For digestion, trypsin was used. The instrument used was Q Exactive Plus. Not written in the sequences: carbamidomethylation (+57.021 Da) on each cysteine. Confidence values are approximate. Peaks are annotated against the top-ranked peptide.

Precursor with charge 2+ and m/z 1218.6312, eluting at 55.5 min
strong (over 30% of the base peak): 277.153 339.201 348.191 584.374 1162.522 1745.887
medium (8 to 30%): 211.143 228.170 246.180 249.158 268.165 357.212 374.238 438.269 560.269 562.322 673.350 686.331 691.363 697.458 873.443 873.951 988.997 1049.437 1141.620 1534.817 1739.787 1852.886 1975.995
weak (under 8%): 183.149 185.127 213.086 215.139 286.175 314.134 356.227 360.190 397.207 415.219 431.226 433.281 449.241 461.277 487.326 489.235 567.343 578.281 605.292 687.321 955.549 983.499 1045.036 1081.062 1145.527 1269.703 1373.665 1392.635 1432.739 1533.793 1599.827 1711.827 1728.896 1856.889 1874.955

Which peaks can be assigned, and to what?
183.149: IP-CO internal, 185.127: LA internal, 211.143: IP internal, 213.086: PD internal, 215.139: LT internal, 228.170: y2-H2O, 246.180: y2, 249.158: a2, 268.165: ALT-H2O internal, 277.153: b2, 286.175: ALT internal, 314.134: PDT internal, 339.201: PLQ internal, 348.191: b3, 356.227: y3-H2O, 357.212: y3-NH3, 374.238: y3, 415.219: ALTE internal, 433.281: a4, 438.269: PLQV internal, 461.277: b4, 487.326: y4, 562.322: b5, 567.343: y5-NH3, 584.374: y5, 605.292: PDTYK internal, 673.350: b6-H2O, 691.363: b6, 697.458: y6, 873.443: y15++, 873.951: y15++ 13C, 955.549: y8, 1045.036: y18++, 1269.703: y11, 1739.787: b15, 1745.887: y15, 1852.886: b16, 1975.995: y17

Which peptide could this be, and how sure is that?
YLALTEPDTYKGEEEIPLQVK, 0.99

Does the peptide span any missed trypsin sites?
The peptide has 1, after K11.

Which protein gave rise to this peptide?
Heat shock protein 90 (PTTT1_LOCUS36965, A0A8J9SS28), residues 51 to 71.

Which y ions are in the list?
y2, y3, y4, y5, y6, y8, y11, y15, y17 and y18.

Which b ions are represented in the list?
b2, b3, b4, b5, b6, b15 and b16.